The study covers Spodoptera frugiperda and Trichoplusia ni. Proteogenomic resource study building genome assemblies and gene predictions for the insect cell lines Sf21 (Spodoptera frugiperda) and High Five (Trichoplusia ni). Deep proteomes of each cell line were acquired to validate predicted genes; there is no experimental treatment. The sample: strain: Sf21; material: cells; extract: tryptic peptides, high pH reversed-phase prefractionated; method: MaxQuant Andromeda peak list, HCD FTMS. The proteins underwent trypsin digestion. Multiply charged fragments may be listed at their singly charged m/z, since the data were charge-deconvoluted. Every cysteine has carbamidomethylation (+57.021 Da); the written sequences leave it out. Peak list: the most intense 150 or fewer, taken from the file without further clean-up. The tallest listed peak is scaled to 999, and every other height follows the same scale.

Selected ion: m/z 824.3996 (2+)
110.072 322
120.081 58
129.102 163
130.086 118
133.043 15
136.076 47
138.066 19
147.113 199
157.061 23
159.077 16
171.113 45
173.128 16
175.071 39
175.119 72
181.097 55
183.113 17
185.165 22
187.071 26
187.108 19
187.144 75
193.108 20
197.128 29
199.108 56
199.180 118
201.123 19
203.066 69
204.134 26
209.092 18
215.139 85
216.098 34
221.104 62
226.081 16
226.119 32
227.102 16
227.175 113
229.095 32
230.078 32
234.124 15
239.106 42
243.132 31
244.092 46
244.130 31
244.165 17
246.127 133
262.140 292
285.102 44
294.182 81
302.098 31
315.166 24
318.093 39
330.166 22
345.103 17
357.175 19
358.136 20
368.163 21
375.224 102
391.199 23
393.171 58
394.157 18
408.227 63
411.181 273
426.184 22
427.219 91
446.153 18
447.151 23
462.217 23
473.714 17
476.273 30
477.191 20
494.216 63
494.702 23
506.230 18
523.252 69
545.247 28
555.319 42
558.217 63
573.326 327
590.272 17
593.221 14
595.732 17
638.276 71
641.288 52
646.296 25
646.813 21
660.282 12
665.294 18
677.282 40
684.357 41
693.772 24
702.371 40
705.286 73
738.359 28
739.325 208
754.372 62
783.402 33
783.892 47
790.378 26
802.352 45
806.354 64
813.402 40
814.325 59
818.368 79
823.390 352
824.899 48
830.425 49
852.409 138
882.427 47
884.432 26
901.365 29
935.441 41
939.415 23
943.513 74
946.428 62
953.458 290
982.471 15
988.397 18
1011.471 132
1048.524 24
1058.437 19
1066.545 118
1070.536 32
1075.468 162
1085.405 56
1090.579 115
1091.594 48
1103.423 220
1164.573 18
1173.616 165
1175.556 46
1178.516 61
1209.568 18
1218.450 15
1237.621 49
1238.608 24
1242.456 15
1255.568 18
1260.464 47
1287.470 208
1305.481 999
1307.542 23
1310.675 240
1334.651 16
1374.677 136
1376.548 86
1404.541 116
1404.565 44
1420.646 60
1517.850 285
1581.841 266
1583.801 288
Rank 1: CLHM[+15.9949]FLQEPTIDK
Estimated probability: 0.99
Mods: oxidation on M4
Calculated mass: 1646.7797 Da
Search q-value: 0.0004
Observed mass: 1646.785 Da
Fragment assignments:
- immonium H, 110.072
- immonium F, 120.081
- y1-H2O, 129.102
- y1-NH3, 130.086
- a1, 133.043
- y1, 147.113
- y2-H2O, 244.130
- a2, 246.127
- y2, 262.140
- TID internal, 330.166
- y3, 375.224
- b3-H2O, 393.171
- b3, 411.181
- PTID internal, 427.219
- b7 2+, 473.714
- y4, 476.273
- b4-CH4SO, 494.216
- y5-H2O, 555.319
- b4, 558.217
- y5, 573.326
- b5-CH4SO, 641.288
- y6-H2O, 684.357
- y6, 702.371
- b5, 705.286
- b6-CH4SO, 754.372
- a6, 790.378
- y7-NH3, 813.402
- b6, 818.368
- y7, 830.425
- b7-CH4SO, 882.427
- y8, 943.513
- b7, 946.428
- b8-CH4SO, 1011.471
- b8-NH3, 1058.437
- b8, 1075.468
- y9, 1090.579
- y10-CH4SO, 1173.616
- b10-CH4SO, 1209.568
- y10, 1237.621
- b10-H2O, 1255.568
- y11-CH4SO, 1310.675
- y11, 1374.677